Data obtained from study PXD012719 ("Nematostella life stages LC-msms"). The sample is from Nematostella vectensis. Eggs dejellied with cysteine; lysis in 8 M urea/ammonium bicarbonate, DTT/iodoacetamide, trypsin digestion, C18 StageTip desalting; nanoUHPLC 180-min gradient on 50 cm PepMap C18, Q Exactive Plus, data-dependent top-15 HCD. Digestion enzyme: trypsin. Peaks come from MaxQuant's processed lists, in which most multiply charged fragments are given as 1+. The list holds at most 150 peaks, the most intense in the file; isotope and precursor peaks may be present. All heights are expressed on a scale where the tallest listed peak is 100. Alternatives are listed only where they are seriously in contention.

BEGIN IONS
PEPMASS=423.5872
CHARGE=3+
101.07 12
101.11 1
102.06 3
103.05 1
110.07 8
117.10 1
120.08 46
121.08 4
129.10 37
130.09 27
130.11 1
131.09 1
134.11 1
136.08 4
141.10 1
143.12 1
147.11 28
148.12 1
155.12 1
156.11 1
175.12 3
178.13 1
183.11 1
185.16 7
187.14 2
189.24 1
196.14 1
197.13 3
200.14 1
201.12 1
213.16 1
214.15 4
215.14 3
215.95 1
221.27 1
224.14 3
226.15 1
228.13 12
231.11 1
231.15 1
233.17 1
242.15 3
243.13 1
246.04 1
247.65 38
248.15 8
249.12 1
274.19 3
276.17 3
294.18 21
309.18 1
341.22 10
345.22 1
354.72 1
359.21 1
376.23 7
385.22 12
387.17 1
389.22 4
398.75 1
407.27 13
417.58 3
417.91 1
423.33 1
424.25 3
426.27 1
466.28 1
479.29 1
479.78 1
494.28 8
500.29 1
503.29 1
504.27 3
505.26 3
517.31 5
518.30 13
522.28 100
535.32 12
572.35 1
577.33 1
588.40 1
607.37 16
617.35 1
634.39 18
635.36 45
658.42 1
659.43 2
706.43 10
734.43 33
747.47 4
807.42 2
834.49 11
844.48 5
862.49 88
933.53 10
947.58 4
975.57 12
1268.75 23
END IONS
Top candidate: LRDHLVQLFK [confident]
PTMs: none
Formula: C59H97N17O14
Calculated monoisotopic mass: 1267.7401 Da
Error: -0.3 ppm
Explained intensity: 84%
Bonds covered: 8 of 9
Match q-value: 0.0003
Taxon: Nematostella vectensis
Residues the ladder does not order: L1-R2
Peak annotations: Q immonium (101.07), K immonium (101.11), H immonium (110.07), F immonium (120.08), F immonium isotope (121.08), y(1)-H2O (129.10), y(1)-NH3 (130.09), y(1)-H2O isotope (130.11), y(1)-NH3 isotope (131.09), y(1) (147.11), y(1) isotope (148.12), internal LV-CO (185.16), internal VQ-CO (200.14), internal LV (213.16), internal QL-CO (214.15), internal VQ (228.13), internal QL (242.15), y(2)-H2O (276.17), y(2) (294.18), b(5)-H2O(2+) (309.18), internal LVQ (341.22), b(3) (385.22), internal QLF (389.22), y(3) (407.27), precursor-H2O(3+) (417.58), precursor-NH3(3+) (417.91), b(8)-H2O(2+) (479.29), b(8)-NH3(2+) (479.78), a(4) (494.28), y(8)(2+) (500.29), b(4)-H2O (504.27), y(4)-H2O (517.31), y(4)-NH3 (518.30), b(4) (522.28), y(4) (535.32), a(5) (607.37), b(5)-H2O (617.35), y(5) (634.39), b(5) (635.36), a(6) (706.43), b(6) (734.43), y(6) (747.47), a(7) (834.49), b(7)-H2O (844.48), b(7) (862.49), a(8) (947.58), b(8) (975.57), precursor (1268.75)